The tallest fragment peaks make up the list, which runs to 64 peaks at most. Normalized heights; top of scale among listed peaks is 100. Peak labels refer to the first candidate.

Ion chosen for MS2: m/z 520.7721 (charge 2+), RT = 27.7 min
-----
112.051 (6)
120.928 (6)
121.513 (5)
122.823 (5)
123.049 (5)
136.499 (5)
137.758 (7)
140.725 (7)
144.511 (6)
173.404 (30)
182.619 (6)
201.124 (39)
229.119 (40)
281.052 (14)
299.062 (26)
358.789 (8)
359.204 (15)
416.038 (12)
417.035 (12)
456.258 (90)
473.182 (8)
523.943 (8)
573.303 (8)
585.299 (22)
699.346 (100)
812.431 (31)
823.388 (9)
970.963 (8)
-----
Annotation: 699.346 y6 | 456.258 y4 | 229.119 b2 | 201.124 a2 | 812.431 y7 | 359.204 y3
Top candidate: DLINEPPSR
Match probability: 99%
Other contenders: n/a
PTMs: none
Theoretical neutral mass: 1039.5298 Da
Precursor mass error: -0.2 ppm
Backbone bonds with an ion: 4 of 8
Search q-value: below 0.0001
From protein: Probable cytosol aminopeptidase (pepA, A0A0D8FY16)
Protein's organism: Ferrimicrobium acidiphilum
Observed mass: 1039.530 Da

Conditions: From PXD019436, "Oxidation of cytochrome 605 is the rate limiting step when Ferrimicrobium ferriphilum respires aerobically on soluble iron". Source species: Ferrimicrobium acidiphilum DSM 19497. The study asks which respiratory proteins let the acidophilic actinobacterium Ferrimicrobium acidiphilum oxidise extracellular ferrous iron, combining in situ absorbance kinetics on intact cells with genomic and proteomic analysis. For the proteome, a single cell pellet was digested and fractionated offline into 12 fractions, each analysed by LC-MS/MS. Sample details: strain: DSM 19497; material: cells. The digestion used trypsin. The fragmentation method was HCD, and the measurements were made on Orbitrap Fusion.